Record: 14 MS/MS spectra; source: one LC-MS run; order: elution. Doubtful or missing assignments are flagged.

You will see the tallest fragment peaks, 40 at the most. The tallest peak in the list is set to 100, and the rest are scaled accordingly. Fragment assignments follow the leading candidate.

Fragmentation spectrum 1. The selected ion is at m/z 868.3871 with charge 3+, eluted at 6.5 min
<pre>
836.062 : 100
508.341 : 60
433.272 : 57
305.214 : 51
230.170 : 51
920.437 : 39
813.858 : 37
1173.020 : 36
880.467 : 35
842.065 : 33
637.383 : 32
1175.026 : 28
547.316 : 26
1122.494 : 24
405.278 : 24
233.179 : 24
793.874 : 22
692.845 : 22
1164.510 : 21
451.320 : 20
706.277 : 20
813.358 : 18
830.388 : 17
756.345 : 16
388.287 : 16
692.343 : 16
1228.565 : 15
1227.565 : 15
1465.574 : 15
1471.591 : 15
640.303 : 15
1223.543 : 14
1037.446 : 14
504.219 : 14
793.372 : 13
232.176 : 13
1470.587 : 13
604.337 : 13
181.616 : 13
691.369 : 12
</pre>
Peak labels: 451.320 -> y1 +K[+304.2071], 508.341 -> y2 +G, 637.383 -> y3 +E, 880.467 -> y5 +NE, 433.272 -> b1 +[+304.2071]-Q, 547.316 -> b2 +N, 604.337 -> b3 +G, 691.369 -> b4 +S, 920.437 -> b6 +ND, 1122.494 -> b8 +SD, 692.343 -> y9-H3PO4²⁺, 793.372 -> y11-H3PO4²⁺, 813.358 -> b12-H3PO4²⁺, 405.278 -> a1, 305.214 -> tag ion, 692.845 -> y9-H3PO4²⁺+i, 793.874 -> y11-H3PO4²⁺+i
Possible peptides:
1) [+304.2071]-QNGSNDSDRYS[+79.9663]DNEEGK[+304.2071] (95%)
Calculated mass: 2602.1430 Da; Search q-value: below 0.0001; Precursor neutral mass: 2602.139 Da; Residues the ladder does not order: N5-D6, S7-D8, R9-D12, N13-E14

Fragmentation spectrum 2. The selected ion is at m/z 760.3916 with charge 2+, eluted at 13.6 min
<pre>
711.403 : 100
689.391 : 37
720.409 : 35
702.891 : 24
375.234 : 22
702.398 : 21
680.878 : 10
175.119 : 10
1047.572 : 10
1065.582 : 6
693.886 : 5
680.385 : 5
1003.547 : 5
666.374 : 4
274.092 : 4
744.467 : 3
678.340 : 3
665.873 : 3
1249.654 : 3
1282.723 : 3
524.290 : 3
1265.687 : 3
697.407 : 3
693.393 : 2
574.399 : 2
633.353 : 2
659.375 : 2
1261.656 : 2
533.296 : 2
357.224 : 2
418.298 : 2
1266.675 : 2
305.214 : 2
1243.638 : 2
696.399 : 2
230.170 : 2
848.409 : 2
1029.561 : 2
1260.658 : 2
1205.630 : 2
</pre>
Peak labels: 175.119 -> y1 +R, 375.234 -> y3 +LS, 678.340 -> y6 +TSD, 418.298 -> b1 +[+304.2071]-L, 574.399 -> b2 +R, 357.224 -> y3-H2O, 848.409 -> y8-H3PO4, 744.467 -> b4-H3PO4, 1047.572 -> b7-H3PO4, 524.290 -> b7-H3PO4²⁺, 711.403 -> parent-H3PO4²⁺, 305.214 -> tag ion
Possible peptides:
1) [+304.2071]-LRTS[+79.9663]TSDLSR (65%)
2) [+304.2071]-LRT[+79.9663]STSDLSR (30%)
Positional isomers that this scan does not fully resolve.
Precursor neutral mass: 1518.769 Da

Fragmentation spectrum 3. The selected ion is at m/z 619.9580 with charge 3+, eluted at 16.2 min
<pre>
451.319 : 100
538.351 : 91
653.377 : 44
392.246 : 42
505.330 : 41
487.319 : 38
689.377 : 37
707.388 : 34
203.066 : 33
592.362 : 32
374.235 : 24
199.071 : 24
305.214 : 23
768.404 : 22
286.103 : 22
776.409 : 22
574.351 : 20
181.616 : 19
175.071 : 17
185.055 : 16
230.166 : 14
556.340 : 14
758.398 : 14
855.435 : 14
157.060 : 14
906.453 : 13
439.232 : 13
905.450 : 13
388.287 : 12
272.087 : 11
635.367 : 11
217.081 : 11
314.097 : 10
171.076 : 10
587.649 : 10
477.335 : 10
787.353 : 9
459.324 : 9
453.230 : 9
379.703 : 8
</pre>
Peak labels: 451.319 -> y1 +K[+304.2071], 538.351 -> y2 +S, 653.377 -> y3 +D, 768.404 -> y4 +D, 855.435 -> y5 +S, 392.246 -> b1 +[+304.2071]-S, 505.330 -> b2 +L, 592.362 -> b3 +S, 707.388 -> b4 +D, 635.367 -> y3-H2O, 487.319 -> b2-H2O, 574.351 -> b3-H2O, 689.377 -> b4-H2O, 776.409 -> b5-H3PO4, 905.450 -> b6-H3PO4, 477.335 -> a2, 175.071 -> internal SD-CO, 185.055 -> internal SD-H2O, 199.071 -> internal ES-H2O, 203.066 -> internal SD, 217.081 -> internal ES, 305.214 -> tag ion, 906.453 -> b6-H3PO4+i
Possible peptides:
1) [+304.2071]-SLSDS[+79.9663]ESDDSK[+304.2071] (90%)
2) [+304.2071]-SLS[+79.9663]DSESDDSK[+304.2071] (5%)
Positional isomers that this scan does not fully resolve.
Calculated mass: 1856.8538 Da; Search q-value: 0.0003; Precursor neutral mass: 1856.852 Da; Residues the ladder does not order: S5-E6

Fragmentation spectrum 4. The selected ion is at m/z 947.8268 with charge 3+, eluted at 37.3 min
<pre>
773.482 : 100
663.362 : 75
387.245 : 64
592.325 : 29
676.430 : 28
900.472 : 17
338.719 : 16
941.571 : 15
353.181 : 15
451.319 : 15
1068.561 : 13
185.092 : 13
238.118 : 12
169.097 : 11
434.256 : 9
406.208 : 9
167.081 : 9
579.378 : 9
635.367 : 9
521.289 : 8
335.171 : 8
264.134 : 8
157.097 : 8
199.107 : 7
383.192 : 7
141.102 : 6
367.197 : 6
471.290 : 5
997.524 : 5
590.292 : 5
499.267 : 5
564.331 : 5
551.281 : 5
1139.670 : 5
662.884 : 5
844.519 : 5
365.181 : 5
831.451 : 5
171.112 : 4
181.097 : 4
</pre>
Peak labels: 451.319 -> y1 +K[+304.2071], 579.378 -> y2 +Q, 676.430 -> y3 +P, 338.719 -> y3²⁺, 773.482 -> y4 +P, 387.245 -> y4²⁺, 844.519 -> y5 +A, 941.571 -> y6 +P, 471.290 -> y6²⁺, 1139.670 -> y8 +PT, 434.256 -> b1 +[+304.2071]-E, 521.289 -> b2 +S, 592.325 -> b3 +A, 663.362 -> b4 +A, 831.451 -> b6 +PA, 900.472 -> b7-H3PO4, 997.524 -> b8-H3PO4, 1068.561 -> b9-H3PO4, 564.331 -> a3, 635.367 -> a4, 141.102 -> internal AP-CO, 157.097 -> internal PS-CO, 167.081 -> internal PS-H2O, 169.097 -> internal AP, 171.112 -> internal PT-CO, 181.097 -> internal PT-H2O, 185.092 -> internal PS, 199.107 -> internal PT, 353.181 -> internal PAPS, 367.197 -> internal PTPA, 383.192 -> internal PSPT, 551.281 -> internal PAPSPT
Possible peptides:
1) [+304.2071]-ESAAPAS[+79.9663]PAPSPAPSPTPAPPQK[+304.2071] (95%)
Calculated mass: 2840.4607 Da; Precursor neutral mass: 2840.459 Da; Residues the ladder does not order: P5-A6, S7-S15, P16-T17

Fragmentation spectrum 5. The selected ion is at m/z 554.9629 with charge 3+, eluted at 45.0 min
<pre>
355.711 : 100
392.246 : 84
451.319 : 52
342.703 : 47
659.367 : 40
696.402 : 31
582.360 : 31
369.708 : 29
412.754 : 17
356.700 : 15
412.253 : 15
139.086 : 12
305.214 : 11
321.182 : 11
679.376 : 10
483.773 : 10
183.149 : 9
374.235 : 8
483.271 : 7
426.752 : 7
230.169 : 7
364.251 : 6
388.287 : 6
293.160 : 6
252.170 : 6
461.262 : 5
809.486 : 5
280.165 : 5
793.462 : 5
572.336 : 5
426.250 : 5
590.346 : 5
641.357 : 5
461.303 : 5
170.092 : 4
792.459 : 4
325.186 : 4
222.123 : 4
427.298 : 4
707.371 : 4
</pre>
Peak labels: 451.319 -> y1 +K[+304.2071], 582.360 -> y2 +M, 696.402 -> y3 +N, 809.486 -> y4 +L, 392.246 -> b1 +[+304.2071]-S, 590.346 -> b3 +PT, 679.376 -> y3-NH3, 792.459 -> y4-NH3, 572.336 -> b3-H2O, 659.367 -> b4-H3PO4, 364.251 -> a1, 461.303 -> a2, 325.186 -> internal PLN, 305.214 -> tag ion
Possible peptides:
1) [+304.2071]-SPTS[+79.9663]PLNMK[+304.2071] (98%)
Calculated mass: 1661.8709 Da; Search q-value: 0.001; Precursor neutral mass: 1661.867 Da; Residues the ladder does not order: P2-T3, S4-P5

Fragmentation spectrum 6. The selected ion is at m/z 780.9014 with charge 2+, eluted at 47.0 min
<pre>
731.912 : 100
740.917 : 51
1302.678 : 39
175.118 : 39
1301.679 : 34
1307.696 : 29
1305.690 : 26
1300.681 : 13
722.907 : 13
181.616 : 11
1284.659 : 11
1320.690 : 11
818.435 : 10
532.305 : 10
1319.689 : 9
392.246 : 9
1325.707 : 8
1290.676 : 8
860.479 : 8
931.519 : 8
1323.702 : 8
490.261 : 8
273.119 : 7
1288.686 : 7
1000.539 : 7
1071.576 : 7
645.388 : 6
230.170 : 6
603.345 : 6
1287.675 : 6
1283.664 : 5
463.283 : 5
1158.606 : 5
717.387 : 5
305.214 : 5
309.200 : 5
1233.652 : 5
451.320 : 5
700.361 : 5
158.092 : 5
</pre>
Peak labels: 175.118 -> y1 +R, 490.261 -> y4 +SLD, 603.345 -> y5 +L, 717.387 -> y6 +N, 818.435 -> y7 +T, 931.519 -> y8 +I, 392.246 -> b1 +[+304.2071]-S, 463.283 -> b2 +A, 158.092 -> y1-NH3, 273.119 -> y2-NH3, 700.361 -> y6-NH3, 1000.539 -> y9-H3PO4, 1071.576 -> y10-H3PO4, 532.305 -> b3-H3PO4, 645.388 -> b4-H3PO4, 860.479 -> b6-H3PO4, 731.912 -> parent-H3PO4²⁺, 305.214 -> tag ion
Possible peptides:
1) [+304.2071]-SAS[+79.9663]ITNLSLDR (99%)
Calculated mass: 1559.7881 Da; Precursor neutral mass: 1559.788 Da; Residues the ladder does not order: S8-D10

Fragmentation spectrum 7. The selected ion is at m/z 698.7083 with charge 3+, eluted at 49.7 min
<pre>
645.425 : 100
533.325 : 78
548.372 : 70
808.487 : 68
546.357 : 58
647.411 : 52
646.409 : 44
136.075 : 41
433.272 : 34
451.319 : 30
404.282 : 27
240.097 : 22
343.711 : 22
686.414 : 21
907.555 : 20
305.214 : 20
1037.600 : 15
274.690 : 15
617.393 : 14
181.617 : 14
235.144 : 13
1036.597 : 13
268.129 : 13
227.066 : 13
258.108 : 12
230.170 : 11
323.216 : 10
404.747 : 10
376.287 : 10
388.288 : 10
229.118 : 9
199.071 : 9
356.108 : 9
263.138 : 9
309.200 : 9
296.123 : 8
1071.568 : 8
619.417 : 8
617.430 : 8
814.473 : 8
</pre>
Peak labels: 451.319 -> y1 +K[+304.2071], 548.372 -> y2 +P, 274.690 -> y2²⁺, 433.272 -> b1 +[+304.2071]-Q, 546.357 -> b2 +L, 645.425 -> b3 +V, 808.487 -> b4 +Y, 907.555 -> b5 +V, 1036.597 -> b6 +E, 617.393 -> y3-H3PO4, 309.200 -> y3-H3PO4²⁺, 617.430 -> a3, 229.118 -> internal VE, 235.144 -> internal VY-CO, 240.097 -> internal EQ-H2O, 258.108 -> internal EQ, 263.138 -> internal VY, 136.075 -> immonium Y, 305.214 -> tag ion, 1037.600 -> b6+i
Possible peptides:
1) [+304.2071]-QLVYVEQAGSS[+79.9663]PK[+304.2071] (98%)
Calculated mass: 2093.1055 Da; Precursor neutral mass: 2093.103 Da; Residues the ladder does not order: Q7-S11

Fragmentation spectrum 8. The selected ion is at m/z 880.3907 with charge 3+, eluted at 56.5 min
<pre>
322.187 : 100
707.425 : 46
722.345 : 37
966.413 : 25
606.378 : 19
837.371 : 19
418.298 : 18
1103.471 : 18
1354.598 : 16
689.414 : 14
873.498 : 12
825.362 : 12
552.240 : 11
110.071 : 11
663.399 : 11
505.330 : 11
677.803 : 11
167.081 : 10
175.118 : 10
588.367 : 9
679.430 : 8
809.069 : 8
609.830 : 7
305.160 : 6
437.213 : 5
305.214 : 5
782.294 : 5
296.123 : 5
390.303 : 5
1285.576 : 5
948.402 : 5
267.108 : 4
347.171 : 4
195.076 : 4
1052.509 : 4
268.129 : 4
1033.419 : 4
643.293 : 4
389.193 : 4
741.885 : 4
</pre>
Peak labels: 175.118 -> y1 +R, 322.187 -> y2 +F, 437.213 -> y3 +D, 722.345 -> y6 +GVE, 837.371 -> y7 +D, 966.413 -> y8 +E, 1103.471 -> y9 +H, 552.240 -> y9²⁺, 418.298 -> b1 +[+304.2071]-L, 505.330 -> b2 +S, 606.378 -> b3 +T, 707.425 -> b4 +T, 305.160 -> y2-NH3, 948.402 -> y8-H2O, 1285.576 -> y11-H3PO4, 643.293 -> y11-H3PO4²⁺, 588.367 -> b3-H2O, 689.414 -> b4-H2O, 873.498 -> b6-H3PO4, 390.303 -> a1, 679.430 -> a4, 267.108 -> internal HE, 110.071 -> immonium H, 305.214 -> tag ion
Possible peptides:
1) [+304.2071]-LSTTPS[+79.9663]PTSS[+79.9663]LHEDGVEDFR (75%)
2) [+304.2071]-LSTTPSPTS[+79.9663]S[+79.9663]LHEDGVEDFR (15%)
Positional isomers that this scan does not fully resolve.
Precursor neutral mass: 2638.150 Da

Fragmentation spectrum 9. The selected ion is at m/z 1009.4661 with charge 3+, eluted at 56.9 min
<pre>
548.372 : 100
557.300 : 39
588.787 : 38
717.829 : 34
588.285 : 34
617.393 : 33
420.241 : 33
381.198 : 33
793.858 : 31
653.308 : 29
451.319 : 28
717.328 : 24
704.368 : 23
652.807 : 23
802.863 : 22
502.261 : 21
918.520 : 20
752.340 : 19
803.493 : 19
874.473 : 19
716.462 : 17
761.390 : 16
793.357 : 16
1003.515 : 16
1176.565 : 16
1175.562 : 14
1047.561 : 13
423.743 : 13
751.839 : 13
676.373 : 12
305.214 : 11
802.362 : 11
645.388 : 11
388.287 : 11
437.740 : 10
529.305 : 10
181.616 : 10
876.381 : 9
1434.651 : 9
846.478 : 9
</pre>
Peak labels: 451.319 -> y1 +K[+304.2071], 548.372 -> y2 +P, 420.241 -> b1 +[+304.2071]-D, 557.300 -> b2 +H, 704.368 -> b3 +F, 761.390 -> b4 +G, 381.198 -> b4²⁺, 874.473 -> b5 +L, 437.740 -> b5²⁺, 1003.515 -> b6 +E, 502.261 -> b6²⁺, 1175.562 -> b8 +GD, 588.285 -> b8²⁺, 652.807 -> b9²⁺ +E, 717.328 -> b10²⁺ +E, 617.393 -> y3-H3PO4, 716.462 -> y4-H3PO4, 803.493 -> y5-H3PO4, 918.520 -> y6-H3PO4, 1047.561 -> y7-H3PO4, 751.839 -> b11-H2O²⁺, 802.362 -> b12-H2O²⁺, 529.305 -> a2, 676.373 -> a3, 846.478 -> a5, 305.214 -> tag ion, 588.787 -> b8²⁺+i, 653.308 -> b9²⁺+i, 717.829 -> b10²⁺+i, 752.340 -> b11-H2O²⁺+i, 802.863 -> b12-H2O²⁺+i, 1176.565 -> b8+i
Possible peptides:
1) [+304.2071]-DHFGLEGDEESTM[+15.9949]LEDSVS[+79.9663]PK[+304.2071] (99%)
Calculated mass: 3025.3761 Da; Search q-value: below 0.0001; Precursor neutral mass: 3025.376 Da; Residues the ladder does not order: G7-D8, S11-S19

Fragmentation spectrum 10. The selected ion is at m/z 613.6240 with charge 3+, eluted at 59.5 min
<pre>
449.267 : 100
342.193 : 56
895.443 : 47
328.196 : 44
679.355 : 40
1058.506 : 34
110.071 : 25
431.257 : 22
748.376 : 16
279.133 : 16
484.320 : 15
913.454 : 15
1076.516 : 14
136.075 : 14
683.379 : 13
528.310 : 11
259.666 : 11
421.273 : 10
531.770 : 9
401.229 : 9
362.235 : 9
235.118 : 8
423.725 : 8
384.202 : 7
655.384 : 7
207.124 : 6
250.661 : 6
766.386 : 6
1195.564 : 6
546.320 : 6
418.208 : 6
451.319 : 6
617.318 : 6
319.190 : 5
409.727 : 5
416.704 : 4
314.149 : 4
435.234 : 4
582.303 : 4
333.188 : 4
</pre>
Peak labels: 279.133 -> y2 +PY, 435.234 -> y3 +R, 582.303 -> y4 +F, 679.355 -> y5 +P, 362.235 -> b1 +[+304.2071]-G, 449.267 -> b2 +S, 546.320 -> b3 +P, 683.379 -> b4 +H, 342.193 -> b4²⁺, 423.725 -> b5²⁺ +Y, 418.208 -> y3-NH3, 748.376 -> y6-H3PO4, 895.443 -> y7-H3PO4, 1058.506 -> y8-H3PO4, 1195.564 -> y9-H3PO4, 431.257 -> b2-H2O, 528.310 -> b3-H2O, 333.188 -> b4-H2O²⁺, 531.770 -> b7-H3PO4²⁺, 421.273 -> a2, 655.384 -> a4, 207.124 -> internal PH-CO, 235.118 -> internal PH, 401.229 -> internal PFR, 110.071 -> immonium H, 136.075 -> immonium Y
Possible peptides:
1) [+304.2071]-GSPHYFS[+79.9663]PFRPY (99%)
Calculated mass: 1837.8514 Da; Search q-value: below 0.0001; Precursor neutral mass: 1837.850 Da; Residues the ladder does not order: F6-S7, P11-Y12

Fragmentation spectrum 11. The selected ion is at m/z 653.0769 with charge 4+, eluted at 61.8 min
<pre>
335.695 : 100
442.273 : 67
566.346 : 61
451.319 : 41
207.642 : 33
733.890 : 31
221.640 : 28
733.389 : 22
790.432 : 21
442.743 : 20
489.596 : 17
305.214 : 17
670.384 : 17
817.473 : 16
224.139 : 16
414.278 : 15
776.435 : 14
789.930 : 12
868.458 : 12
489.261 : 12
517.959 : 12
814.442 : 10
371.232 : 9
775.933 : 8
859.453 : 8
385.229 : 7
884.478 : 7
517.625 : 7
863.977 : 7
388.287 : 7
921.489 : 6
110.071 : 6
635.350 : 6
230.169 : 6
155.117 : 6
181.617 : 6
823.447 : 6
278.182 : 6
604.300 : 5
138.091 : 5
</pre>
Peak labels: 451.319 -> y1 +K[+304.2071], 566.346 -> y2 +D, 442.273 -> b1 +[+304.2071]-H, 221.640 -> b1²⁺, 278.182 -> b2²⁺ +L, 670.384 -> b3 +D, 335.695 -> b3²⁺, 385.229 -> b4²⁺ +V, 884.478 -> b5 +D, 442.743 -> b5²⁺, 733.389 -> b10-H3PO4²⁺, 789.930 -> b11-H3PO4²⁺, 414.278 -> a1, 110.071 -> immonium H, 305.214 -> tag ion, 733.890 -> b10-H3PO4²⁺+i, 790.432 -> b11-H3PO4²⁺+i
Possible peptides:
1) [+304.2071]-HLDVDLDRQS[+79.9663]LS[+79.9663]SIDK[+304.2071] (50%)
2) [+304.2071]-HLDVDLDRQS[+79.9663]LSS[+79.9663]IDK[+304.2071] (45%)
Positional isomers that this scan does not fully resolve.
Precursor neutral mass: 2608.278 Da

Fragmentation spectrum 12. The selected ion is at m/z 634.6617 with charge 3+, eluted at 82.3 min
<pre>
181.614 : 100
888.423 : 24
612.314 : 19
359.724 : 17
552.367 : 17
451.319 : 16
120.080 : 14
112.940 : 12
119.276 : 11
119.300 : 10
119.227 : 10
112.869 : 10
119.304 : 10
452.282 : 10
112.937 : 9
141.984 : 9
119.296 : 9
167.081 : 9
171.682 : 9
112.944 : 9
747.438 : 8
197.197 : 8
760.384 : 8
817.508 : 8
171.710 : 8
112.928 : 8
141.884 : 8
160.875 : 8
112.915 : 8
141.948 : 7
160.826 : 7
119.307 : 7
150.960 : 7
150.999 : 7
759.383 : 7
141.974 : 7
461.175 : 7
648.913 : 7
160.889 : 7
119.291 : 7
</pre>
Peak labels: 451.319 -> y1 +K[+304.2071], 552.367 -> y2 +T, 452.282 -> b1 +[+304.2071]-F, 612.314 -> b2 +C[+57.0215], 759.383 -> b3 +F, 888.423 -> b4 +E, 359.724 -> y4-H3PO4²⁺, 817.508 -> y5-H3PO4, 120.080 -> immonium F
Possible peptides:
1) [+304.2071]-FC[+57.0215]FEVVS[+79.9663]PTK[+304.2071] (99%)
Calculated mass: 1900.9655 Da; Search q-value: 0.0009; Precursor neutral mass: 1900.963 Da; Residues the ladder does not order: V5-P8

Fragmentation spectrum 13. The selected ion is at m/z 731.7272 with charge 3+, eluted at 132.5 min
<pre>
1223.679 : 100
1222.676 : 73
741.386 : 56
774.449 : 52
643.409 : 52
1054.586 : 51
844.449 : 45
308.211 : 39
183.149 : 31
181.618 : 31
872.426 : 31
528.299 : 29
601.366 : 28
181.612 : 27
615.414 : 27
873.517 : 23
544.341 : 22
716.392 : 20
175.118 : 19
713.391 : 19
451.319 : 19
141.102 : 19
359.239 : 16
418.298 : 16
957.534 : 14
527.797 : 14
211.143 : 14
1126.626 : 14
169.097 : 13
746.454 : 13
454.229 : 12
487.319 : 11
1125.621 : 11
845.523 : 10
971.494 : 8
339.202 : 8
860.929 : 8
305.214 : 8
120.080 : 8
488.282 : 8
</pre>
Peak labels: 175.118 -> y1 +R, 359.239 -> y3 +AL, 488.282 -> y4 +E, 601.366 -> y5 +L, 716.392 -> y6 +D, 844.449 -> y7 +Q, 957.534 -> y8 +I, 1054.586 -> y9 +P, 527.797 -> y9²⁺, 1125.621 -> y10 +A, 1222.676 -> y11 +P, 418.298 -> b1 +[+304.2071]-L, 741.386 -> b4 +S[+79.9663]GV, 872.426 -> b5 +M, 971.494 -> b6 +V, 487.319 -> b2-H3PO4, 544.341 -> b3-H3PO4, 643.409 -> b4-H3PO4, 774.449 -> b5-H3PO4, 873.517 -> b6-H3PO4, 713.391 -> a4, 141.102 -> internal PA-CO, 169.097 -> internal PA, 183.149 -> internal PI-CO, 211.143 -> internal PI, 339.202 -> internal PIQ, 454.229 -> internal PIQD, 305.214 -> tag ion, 1126.626 -> y10+i, 1223.679 -> y11+i
Possible peptides:
1) [+304.2071]-LS[+79.9663]GVMVPAPIQDLEALR (99%)
Calculated mass: 2192.1601 Da; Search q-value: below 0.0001; Precursor neutral mass: 2192.160 Da; Residues the ladder does not order: S2-V4, A15-L16

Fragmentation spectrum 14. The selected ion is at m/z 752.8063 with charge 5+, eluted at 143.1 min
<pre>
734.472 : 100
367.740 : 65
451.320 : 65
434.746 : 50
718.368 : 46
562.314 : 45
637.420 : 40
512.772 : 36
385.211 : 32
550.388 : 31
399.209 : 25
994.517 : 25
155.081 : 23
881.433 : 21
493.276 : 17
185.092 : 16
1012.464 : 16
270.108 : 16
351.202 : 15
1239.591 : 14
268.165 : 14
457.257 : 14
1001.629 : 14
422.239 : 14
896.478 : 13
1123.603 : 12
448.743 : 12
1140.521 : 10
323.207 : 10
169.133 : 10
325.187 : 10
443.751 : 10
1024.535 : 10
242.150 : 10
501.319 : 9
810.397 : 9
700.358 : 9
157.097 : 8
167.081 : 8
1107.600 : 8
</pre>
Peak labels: 451.320 -> y1 +K[+304.2071], 550.388 -> y2 +V, 637.420 -> y3 +S, 734.472 -> y4 +P, 367.740 -> y4²⁺, 1001.629 -> y7 +PGL, 501.319 -> y7²⁺, 562.314 -> b3 +[+304.2071]-EGA, 1012.464 -> b7, 1140.521 -> b8 +Q, 1239.591 -> b9 +V, 718.368 -> b5-H3PO4, 155.081 -> internal PG, 157.097 -> internal PS-CO, 167.081 -> internal PS-H2O, 185.092 -> internal PS, 242.150 -> internal LQ, 268.165 -> internal PVA, 270.108 -> internal DPG, 325.187 -> internal PVQ, 351.202 -> internal VPGP, 422.239 -> internal PGPVA, 493.276 -> internal PGPVAA
Possible peptides:
1) [+304.2071]-EGASS[+79.9663]PVQVPGPVAASTEALLQAVDPGLPSVK[+304.2071] (70%)
2) [+304.2071]-EGAS[+79.9663]SPVQVPGPVAASTEALLQAVDPGLPSVK[+304.2071] (20%)
Positional isomers that this scan does not fully resolve.
Precursor neutral mass: 3758.995 Da

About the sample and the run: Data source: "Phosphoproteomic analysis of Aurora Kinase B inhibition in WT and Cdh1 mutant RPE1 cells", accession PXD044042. Sampled organism(s): Homo sapiens. The study asks how inhibition of Aurora kinase B with barasertib changes protein phosphorylation in wild-type and Cdh1 mutant RPE1 cells. Conditions were multiplexed with TMT16 labelling, and phosphopeptides were enriched and analysed; both runs hold the pooled labelled mix. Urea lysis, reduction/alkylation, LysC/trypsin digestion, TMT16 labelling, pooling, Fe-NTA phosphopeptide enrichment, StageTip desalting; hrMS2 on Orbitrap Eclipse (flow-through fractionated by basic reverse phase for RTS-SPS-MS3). Digestion of the proteins employed trypsin. Fragment spectra were generated by HCD and measured on Orbitrap Eclipse.